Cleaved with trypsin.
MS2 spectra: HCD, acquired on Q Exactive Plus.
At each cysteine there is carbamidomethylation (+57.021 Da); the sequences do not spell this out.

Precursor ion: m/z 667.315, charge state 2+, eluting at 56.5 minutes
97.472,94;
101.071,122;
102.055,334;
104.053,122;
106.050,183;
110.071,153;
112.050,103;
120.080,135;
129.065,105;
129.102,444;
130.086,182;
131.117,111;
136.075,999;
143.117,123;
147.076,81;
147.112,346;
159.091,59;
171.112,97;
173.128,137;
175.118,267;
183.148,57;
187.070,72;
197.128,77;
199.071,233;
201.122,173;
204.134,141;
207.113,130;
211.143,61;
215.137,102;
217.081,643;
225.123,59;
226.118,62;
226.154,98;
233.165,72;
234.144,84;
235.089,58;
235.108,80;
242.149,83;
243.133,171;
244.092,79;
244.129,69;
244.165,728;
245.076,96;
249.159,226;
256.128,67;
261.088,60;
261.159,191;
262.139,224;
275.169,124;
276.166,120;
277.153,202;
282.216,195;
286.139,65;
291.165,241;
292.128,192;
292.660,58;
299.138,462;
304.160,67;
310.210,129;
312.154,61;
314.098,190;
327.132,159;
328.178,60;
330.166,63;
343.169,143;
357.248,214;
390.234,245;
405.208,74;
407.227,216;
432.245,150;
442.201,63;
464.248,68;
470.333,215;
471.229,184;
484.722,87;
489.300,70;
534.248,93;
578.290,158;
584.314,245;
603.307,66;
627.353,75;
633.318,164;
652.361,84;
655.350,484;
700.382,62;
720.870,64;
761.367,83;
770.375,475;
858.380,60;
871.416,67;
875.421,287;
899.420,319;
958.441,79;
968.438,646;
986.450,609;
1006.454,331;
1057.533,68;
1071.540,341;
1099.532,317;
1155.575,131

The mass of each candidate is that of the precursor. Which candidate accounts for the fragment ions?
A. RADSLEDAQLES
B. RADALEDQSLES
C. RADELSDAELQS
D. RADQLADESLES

D, i.e. RADQLADESLES.

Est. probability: 99%
Matched peaks:
mz,ion
101.071,imm(Q)
102.055,imm(E)
106.050,y1
217.081,y2-H2O
235.089,y2
328.178,b6²⁺
330.166,y3-H2O
343.169,b3
471.229,b4
484.722,b9-H2O²⁺
584.314,b5
627.353,a6
655.350,b6
770.375,b7
899.420,b8
968.438,b9-H2O
986.450,b9
1071.540,a10
1099.532,b10